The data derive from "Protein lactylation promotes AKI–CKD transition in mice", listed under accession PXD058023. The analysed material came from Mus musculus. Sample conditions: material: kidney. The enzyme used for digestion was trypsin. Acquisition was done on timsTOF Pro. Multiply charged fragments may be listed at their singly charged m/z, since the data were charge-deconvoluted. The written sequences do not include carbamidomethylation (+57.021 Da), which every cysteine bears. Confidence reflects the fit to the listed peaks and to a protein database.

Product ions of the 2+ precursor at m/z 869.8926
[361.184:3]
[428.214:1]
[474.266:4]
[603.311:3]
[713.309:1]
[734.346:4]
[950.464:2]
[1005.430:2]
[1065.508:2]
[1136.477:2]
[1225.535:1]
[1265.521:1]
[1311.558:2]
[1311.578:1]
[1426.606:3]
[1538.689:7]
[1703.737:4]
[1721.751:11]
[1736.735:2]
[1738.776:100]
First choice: EALNSCNK(+72.02)M(+15.99)EIEGR
Posterior probability: 0.90
Modifications: lactylation on K8 and oxidation on M9; Matched intensity: 81%; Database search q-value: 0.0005; Protein's organism: Mus musculus
Assigned peaks: 1738.78: parent; 1538.69: y12; 474.27: y4; 361.18: y3; 603.31: y5; 1311.56: y10; 950.46: y7; 1136.48: b9; 713.31: y11^2+; 1265.52: b10; 428.21: b4